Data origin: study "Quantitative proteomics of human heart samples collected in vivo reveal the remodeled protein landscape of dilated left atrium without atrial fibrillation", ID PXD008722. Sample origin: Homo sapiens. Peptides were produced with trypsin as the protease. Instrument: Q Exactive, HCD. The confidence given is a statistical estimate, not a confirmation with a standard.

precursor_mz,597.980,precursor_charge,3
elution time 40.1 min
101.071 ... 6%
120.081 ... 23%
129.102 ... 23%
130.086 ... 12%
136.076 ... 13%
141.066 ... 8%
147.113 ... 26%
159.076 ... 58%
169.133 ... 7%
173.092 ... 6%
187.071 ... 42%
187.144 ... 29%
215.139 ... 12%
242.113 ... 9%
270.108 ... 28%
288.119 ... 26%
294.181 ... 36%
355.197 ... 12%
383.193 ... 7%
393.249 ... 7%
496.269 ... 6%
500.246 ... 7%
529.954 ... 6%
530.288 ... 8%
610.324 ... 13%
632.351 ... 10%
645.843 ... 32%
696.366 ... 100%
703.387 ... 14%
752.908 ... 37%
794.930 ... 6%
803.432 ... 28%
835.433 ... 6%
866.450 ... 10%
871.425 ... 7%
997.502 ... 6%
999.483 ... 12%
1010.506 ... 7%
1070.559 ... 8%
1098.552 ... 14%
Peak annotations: 147.113 is y1 +K | 294.181 is y2 +F | 393.249 is y3 +V | 835.433 is y7 | 496.269 is y8^2 +R | 610.324 is y10^2 +LD | 645.843 is y11^2 +A | 696.366 is y12^2 +T | 752.908 is y13^2 +L | 803.432 is y14^2 +T | 187.071 is b2 +DA | 288.119 is b3 +T | 129.102 is y1-H2O | 130.086 is y1-NH3 | 270.108 is b3-H2O | 383.193 is b4-H2O | 997.502 is b10-NH3 | 159.076 is a2 | 173.092 is internal-AT | 187.144 is internal-TL-CO | 215.139 is internal-TL | 101.071 is immonium Q | 120.081 is immonium F
Rank 1: DATLTALDRGQ[+0.9840]QQVFK
Certainty: uncertain
Also possible: DATLTALDRGQQ[+0.9840]QVFK (outside chance); DATLTALDRGQQQ[+0.9840]VFK (outside chance)
The doubt is over which residue is modified.
Protein: Trifunctional enzyme subunit alpha, mitochondrial (HADHA, P40939) | Species: Homo sapiens | Precursor neutral mass: 1790.918 Da